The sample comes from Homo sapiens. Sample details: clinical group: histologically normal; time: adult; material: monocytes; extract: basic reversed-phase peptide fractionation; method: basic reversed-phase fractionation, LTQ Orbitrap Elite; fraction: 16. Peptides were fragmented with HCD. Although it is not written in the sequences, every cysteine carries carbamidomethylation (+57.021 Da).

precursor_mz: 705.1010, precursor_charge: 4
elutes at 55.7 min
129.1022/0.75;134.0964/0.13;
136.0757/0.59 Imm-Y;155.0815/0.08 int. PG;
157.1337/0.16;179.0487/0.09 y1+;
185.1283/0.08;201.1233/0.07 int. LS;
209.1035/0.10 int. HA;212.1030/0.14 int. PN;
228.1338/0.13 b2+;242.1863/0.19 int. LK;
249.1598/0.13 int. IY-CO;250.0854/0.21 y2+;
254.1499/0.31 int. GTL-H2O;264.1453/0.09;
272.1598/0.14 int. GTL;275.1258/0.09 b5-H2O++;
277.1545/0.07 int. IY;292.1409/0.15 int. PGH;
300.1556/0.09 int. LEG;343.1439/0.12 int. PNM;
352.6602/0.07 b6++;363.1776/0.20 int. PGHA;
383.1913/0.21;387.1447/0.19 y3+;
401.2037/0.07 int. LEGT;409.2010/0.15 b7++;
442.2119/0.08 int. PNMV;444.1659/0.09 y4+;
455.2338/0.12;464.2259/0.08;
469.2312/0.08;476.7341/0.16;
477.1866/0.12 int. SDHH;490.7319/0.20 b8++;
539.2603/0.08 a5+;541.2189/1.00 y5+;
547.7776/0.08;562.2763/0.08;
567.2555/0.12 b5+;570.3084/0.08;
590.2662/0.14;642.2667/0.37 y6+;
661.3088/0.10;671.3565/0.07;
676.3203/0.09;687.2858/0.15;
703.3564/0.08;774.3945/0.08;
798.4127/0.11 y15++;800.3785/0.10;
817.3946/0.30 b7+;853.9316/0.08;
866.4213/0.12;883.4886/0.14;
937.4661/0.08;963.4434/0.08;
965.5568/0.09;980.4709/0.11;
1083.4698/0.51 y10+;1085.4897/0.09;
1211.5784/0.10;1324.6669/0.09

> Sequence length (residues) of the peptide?
Residues: 25.

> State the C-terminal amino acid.
Cysteine, written C.

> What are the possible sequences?
(+43.01)-ALSDHHIYLEGTLLKPNMVTPGHAC 0.99

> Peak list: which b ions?
b2, b5, b6, b7 and b8.

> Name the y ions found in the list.
y1, y2, y3, y4, y5, y6, y10 and y15.